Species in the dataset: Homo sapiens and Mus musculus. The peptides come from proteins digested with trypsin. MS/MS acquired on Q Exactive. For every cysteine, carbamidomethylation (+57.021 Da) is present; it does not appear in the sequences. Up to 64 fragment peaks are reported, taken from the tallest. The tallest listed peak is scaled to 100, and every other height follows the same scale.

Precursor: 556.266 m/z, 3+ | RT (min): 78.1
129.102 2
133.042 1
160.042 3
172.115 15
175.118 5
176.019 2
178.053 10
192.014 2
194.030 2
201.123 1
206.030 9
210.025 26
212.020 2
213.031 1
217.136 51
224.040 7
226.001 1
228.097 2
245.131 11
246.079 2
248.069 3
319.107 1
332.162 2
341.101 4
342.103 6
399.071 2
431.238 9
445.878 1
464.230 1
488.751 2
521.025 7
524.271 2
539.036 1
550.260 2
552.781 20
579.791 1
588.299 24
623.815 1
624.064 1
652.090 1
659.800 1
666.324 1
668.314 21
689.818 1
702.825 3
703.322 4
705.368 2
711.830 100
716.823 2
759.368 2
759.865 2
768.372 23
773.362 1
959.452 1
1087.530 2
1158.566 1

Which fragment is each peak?
711.830 = y13²⁺, 217.136 = a2, 588.299 = y11²⁺, 768.372 = y14²⁺, 668.314 = y12²⁺, 552.781 = y10²⁺, 245.131 = b2, 431.238 = y7²⁺, 175.118 = y1, 703.322 = y13-NH3²⁺, 702.825 = y13-H2O²⁺, 248.069 = int. SC, 524.271 = y9²⁺, 332.162 = b3, 759.865 = y14-NH3²⁺, 1087.530 = y10-NH3, 550.260 = parent-H2O³⁺, 759.368 = y14-H2O²⁺, 705.368 = y6, 488.751 = y8²⁺, 201.123 = int. LS, 464.230 = y4, 1158.566 = y11-NH3, 659.800 = y12-NH3²⁺, 445.878 = y12³⁺, 133.042 = imm C(cam), 319.107 = int. SCA, 579.791 = y11-NH3²⁺

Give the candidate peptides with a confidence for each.
MLSCAGADRLQTGMR (prob. 99%)